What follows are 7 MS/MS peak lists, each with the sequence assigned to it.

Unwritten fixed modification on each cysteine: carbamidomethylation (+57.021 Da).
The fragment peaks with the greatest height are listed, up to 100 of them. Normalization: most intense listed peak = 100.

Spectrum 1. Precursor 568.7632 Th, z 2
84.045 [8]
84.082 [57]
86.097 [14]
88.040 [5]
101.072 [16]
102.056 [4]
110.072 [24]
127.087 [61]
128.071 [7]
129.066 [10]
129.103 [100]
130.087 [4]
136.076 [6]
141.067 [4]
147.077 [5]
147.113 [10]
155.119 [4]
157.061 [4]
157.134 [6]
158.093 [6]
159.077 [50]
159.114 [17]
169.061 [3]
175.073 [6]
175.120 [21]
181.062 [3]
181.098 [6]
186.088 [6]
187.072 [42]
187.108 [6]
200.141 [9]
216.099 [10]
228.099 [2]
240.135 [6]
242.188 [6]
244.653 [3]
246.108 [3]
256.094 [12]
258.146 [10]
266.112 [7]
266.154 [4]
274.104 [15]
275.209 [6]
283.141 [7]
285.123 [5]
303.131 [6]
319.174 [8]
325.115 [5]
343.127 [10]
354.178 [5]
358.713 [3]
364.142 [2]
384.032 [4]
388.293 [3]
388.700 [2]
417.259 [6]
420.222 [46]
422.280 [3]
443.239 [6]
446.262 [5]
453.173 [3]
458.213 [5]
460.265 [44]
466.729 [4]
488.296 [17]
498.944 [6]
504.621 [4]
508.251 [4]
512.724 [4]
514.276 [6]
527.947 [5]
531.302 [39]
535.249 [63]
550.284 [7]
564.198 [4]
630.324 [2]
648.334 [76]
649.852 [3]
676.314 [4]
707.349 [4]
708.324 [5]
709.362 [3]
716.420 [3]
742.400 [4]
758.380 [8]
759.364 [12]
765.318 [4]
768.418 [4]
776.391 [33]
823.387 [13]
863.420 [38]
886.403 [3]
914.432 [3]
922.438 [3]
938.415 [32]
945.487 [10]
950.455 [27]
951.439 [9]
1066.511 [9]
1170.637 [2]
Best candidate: DASSQIDTGSR
Confidence: 0.99
Calculated mass: 1135.5105 Da
Assigned peaks: 84.05 imm(Q-NH3), 86.10 imm(L/I), 88.04 a1, 101.07 imm(Q), 158.09 y1-NH3, 159.08 a2, 169.06 b2-H2O, 175.12 y1, 187.07 b2, 246.11 a3, 256.09 b3-H2O, 274.10 b3, 285.12 int(SSQ-H2O), 303.13 int(SSQ), 319.17 y3, 343.13 b4-H2O, 388.70 y7^2+, 420.22 y4, 466.73 y9-H2O^2+, 535.25 y5, 630.32 y6-H2O, 648.33 y6, 758.38 y7-H2O, 759.36 y7-NH3, 776.39 y7, 863.42 y8, 950.46 y9

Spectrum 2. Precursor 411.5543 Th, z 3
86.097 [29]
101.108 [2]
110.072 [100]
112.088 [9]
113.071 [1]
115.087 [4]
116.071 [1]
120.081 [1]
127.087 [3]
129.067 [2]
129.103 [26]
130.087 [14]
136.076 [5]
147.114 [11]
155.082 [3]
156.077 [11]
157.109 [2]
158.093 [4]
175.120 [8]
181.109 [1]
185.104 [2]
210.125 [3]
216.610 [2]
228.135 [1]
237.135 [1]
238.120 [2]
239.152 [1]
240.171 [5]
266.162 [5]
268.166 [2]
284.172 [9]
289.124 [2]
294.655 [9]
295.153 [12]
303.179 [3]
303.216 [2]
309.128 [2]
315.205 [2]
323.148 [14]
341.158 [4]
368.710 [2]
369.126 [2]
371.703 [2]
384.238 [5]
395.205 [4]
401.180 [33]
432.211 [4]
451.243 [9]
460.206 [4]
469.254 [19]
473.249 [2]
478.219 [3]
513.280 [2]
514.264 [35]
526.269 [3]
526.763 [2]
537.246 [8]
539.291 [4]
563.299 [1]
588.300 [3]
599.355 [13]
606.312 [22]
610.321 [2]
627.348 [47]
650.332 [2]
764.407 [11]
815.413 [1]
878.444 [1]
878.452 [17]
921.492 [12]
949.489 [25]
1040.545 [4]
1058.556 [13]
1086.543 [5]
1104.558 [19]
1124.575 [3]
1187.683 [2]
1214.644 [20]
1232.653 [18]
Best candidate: REDLLHGGAHK
Confidence: 0.99
Calculated mass: 1231.6422 Da
Assigned peaks: 86.10 imm(L/I), 101.11 imm(K), 110.07 imm(H), 112.09 imm(R-NH3), 129.07 int(GA), 129.10 y1-H2O, 130.09 y1-NH3, 147.11 y1, 266.16 y2-H2O, 284.17 y2, 323.15 int(HGGA), 395.21 y4-NH3, 401.18 b3, 469.25 y5, 514.26 b4, 599.36 a5, 606.31 y6, 610.32 b5-NH3, 627.35 b5, 764.41 b6, 878.44 b8, 921.49 a9, 949.49 b9, 1058.56 a10, 1086.54 b10, 1232.65 precursor

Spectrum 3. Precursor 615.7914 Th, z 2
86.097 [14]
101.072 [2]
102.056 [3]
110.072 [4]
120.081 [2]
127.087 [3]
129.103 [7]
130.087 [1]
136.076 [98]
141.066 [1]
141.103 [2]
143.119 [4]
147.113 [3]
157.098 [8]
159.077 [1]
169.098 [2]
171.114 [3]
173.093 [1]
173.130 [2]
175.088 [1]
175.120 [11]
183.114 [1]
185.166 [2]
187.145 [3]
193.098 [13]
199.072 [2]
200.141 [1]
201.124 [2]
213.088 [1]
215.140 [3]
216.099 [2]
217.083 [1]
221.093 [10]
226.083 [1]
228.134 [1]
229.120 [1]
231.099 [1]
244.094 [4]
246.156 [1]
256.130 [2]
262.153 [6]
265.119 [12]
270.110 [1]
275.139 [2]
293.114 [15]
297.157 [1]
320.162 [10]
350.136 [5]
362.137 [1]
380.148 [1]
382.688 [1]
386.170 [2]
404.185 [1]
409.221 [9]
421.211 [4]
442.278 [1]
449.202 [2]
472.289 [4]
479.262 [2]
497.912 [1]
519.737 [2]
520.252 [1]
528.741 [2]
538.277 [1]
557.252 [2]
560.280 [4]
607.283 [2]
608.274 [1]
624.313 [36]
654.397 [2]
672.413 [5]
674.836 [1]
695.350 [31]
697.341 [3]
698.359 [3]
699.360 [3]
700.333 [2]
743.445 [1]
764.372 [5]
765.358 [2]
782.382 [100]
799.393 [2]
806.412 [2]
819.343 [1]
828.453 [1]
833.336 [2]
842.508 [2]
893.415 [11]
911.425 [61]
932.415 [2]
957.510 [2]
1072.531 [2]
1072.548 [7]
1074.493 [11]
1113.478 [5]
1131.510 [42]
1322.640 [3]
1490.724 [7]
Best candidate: VGYESASQFSR
Confidence: 0.99
Calculated mass: 1229.5677 Da
Assigned peaks: 101.07 imm(Q), 102.06 imm(E), 120.08 imm(F), 129.10 a2, 136.08 imm(Y), 141.07 int(SA-H2O), 157.10 b2, 159.08 int(SA), 175.12 y1, 193.10 int(GY-CO), 199.07 int(ES-H2O), 216.10 int(SQ), 217.08 int(ES), 221.09 int(GY), 262.15 y2, 265.12 int(YE-CO), 293.11 int(YE), 320.16 b3, 350.14 int(GYE), 362.14 int(YES-H2O), 380.15 int(YES), 382.69 y7-H2O^2+, 409.22 y3, 421.21 a4, 449.20 b4, 520.25 y4-NH3, 528.74 y9-H2O^2+, 557.25 y10-H2O^2+, 624.31 y5, 695.35 y6, 764.37 y7-H2O, 765.36 y7-NH3, 782.38 y7, 893.42 y8-H2O, 911.43 y8, 1074.49 y9, 1131.51 y10

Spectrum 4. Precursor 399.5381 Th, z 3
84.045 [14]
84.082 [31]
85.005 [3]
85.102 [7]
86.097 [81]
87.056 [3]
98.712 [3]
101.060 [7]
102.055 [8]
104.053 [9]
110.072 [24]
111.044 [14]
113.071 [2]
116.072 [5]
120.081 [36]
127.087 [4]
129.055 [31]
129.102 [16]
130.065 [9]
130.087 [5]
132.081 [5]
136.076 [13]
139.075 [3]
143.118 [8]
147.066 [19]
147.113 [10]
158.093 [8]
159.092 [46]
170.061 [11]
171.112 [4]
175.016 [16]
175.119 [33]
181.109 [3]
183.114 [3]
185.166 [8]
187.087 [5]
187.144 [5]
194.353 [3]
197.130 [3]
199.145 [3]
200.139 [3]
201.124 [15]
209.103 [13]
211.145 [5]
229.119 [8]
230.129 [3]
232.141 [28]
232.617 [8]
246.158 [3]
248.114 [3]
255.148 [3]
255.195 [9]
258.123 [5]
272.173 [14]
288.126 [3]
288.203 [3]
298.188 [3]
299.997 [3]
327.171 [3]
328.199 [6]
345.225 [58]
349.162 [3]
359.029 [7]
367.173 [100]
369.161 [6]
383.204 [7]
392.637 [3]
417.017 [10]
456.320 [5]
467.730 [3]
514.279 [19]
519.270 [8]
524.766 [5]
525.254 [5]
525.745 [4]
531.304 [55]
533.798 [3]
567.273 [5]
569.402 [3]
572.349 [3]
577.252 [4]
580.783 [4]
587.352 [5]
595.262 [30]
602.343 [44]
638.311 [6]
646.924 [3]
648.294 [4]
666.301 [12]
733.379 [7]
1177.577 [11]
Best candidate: HATGPMAWLGR
Confidence: 0.99
Calculated mass: 1195.5920 Da
Assigned peaks: 86.10 imm(L/I), 104.05 imm(M), 110.07 imm(H), 143.12 int(LG-CO), 158.09 y1-NH3, 159.09 imm(W), 171.11 int(LG), 175.12 y1, 181.11 a2, 209.10 b2, 230.13 int(AW-CO), 232.14 y2, 232.62 b5^2+, 258.12 int(AW), 328.20 y3-NH3, 345.23 y3, 349.16 b4-H2O, 367.17 b4, 514.28 y4-NH3, 531.30 y4, 567.27 a6, 577.25 b6-H2O, 595.26 b6, 602.34 y5, 638.31 a7, 648.29 b7-H2O, 666.30 b7, 733.38 y6

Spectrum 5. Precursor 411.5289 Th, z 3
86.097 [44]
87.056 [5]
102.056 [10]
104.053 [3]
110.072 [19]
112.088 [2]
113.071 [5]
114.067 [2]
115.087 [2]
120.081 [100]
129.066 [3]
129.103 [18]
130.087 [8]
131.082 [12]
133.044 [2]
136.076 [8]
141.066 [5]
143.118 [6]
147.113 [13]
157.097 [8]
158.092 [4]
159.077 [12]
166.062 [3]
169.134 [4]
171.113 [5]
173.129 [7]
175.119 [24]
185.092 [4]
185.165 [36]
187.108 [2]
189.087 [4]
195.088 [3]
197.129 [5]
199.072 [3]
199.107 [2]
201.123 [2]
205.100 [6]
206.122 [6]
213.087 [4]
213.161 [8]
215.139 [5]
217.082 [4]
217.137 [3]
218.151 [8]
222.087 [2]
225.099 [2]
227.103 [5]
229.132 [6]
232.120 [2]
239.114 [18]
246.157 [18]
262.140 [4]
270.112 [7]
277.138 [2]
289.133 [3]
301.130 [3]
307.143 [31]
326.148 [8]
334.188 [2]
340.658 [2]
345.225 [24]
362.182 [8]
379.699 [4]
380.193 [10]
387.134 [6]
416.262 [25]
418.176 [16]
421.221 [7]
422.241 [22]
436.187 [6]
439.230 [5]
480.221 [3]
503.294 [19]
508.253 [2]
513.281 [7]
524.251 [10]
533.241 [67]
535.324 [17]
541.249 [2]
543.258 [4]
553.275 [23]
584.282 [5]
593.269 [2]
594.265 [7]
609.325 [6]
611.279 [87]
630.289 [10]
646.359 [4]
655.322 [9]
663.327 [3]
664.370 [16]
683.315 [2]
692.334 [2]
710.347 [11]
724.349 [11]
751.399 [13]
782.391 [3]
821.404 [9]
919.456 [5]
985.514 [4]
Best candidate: THSLNFPECK
Confidence: 0.99
Calculated mass: 1231.5656 Da
Assigned peaks: 86.10 imm(L/I), 87.06 imm(N), 102.06 imm(E), 110.07 imm(H), 120.08 imm(F), 129.10 y1-H2O, 130.09 y1-NH3, 133.04 imm(C(cam)), 147.11 y1, 239.11 b2, 277.14 b5^2+, 289.13 y2-H2O, 307.14 y2, 326.15 b3, 340.66 y5^2+, 387.13 int(PEC), 418.18 y3-H2O, 421.22 b4-H2O, 436.19 y3, 439.23 b4, 533.24 y4, 553.28 b5, 683.32 b6-NH3

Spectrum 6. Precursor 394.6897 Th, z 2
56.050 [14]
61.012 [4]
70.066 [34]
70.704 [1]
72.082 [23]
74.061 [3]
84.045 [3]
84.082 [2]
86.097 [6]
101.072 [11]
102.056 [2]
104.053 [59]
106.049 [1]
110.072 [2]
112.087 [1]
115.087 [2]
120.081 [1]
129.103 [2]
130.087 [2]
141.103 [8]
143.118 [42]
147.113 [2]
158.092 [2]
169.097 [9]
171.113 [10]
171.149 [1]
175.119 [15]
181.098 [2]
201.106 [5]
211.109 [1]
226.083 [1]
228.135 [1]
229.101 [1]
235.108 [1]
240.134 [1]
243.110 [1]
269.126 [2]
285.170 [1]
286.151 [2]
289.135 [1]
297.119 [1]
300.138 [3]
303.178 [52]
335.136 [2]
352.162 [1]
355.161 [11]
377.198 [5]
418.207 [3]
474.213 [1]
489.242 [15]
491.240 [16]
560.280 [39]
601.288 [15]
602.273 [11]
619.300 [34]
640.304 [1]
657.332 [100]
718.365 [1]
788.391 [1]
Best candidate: MPAADQR
Confidence: 0.99
Calculated mass: 787.3647 Da
Assigned peaks: 70.07 imm(P), 84.05 imm(Q-NH3), 101.07 imm(Q), 104.05 imm(M), 112.09 imm(R-NH3), 141.10 int(PA-CO), 158.09 y1-NH3, 169.10 int(PA), 175.12 y1, 201.11 a2, 229.10 b2, 240.13 int(PAA), 285.17 y2-H2O, 286.15 y2-NH3, 300.14 b3, 303.18 y2, 355.16 int(PAAD), 418.21 y3, 489.24 y4, 560.28 y5, 640.30 y6-NH3, 657.33 y6

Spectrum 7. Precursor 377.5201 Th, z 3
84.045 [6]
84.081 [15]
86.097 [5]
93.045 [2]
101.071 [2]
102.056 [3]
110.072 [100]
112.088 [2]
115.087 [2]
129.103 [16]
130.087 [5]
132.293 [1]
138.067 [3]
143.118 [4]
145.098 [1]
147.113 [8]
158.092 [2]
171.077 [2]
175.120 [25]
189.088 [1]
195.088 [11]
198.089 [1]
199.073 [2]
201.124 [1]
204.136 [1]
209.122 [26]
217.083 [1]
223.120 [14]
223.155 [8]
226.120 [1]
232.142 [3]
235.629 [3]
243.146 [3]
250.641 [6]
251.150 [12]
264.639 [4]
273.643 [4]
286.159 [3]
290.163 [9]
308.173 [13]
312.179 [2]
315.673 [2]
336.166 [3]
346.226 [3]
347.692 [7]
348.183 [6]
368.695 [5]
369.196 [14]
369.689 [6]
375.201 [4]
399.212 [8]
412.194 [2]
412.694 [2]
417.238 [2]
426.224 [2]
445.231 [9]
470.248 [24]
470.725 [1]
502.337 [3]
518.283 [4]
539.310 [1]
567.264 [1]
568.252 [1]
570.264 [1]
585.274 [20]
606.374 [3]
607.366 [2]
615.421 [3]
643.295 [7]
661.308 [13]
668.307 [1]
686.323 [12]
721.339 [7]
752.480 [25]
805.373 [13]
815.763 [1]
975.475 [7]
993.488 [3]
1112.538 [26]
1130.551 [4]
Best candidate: HGLHTDASHR
Confidence: 0.99
Calculated mass: 1129.5377 Da
Assigned peaks: 86.10 imm(L/I), 110.07 imm(H), 112.09 imm(R-NH3), 158.09 y1-NH3, 175.12 y1, 189.09 int(TD-CO), 195.09 b2, 199.07 int(TD-H2O), 217.08 int(TD), 223.12 b4^2+, 223.16 int(LH-CO), 235.63 y4^2+, 251.15 int(LH), 264.64 b5-H2O^2+, 273.64 b5^2+, 290.16 b3-H2O, 308.17 b3, 312.18 y2, 399.21 y3, 412.19 y7^2+, 417.24 a4, 445.23 b4, 470.25 y4, 567.26 y5-H2O, 568.25 y5-NH3, 585.27 y5, 643.30 b6-H2O, 661.31 b6, 668.31 y6-H2O, 686.32 y6, 805.37 y7-H2O, 975.48 y9-H2O, 993.49 y9, 1130.55 precursor

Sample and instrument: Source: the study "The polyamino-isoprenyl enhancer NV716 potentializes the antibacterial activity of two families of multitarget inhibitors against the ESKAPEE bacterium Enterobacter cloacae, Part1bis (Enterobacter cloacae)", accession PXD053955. This one is from Enterobacter cloacae. Digested with trypsin. Spectrometer: Q Exactive Plus. Fragment peaks have been charge-reduced to 1+ wherever their charge could be determined.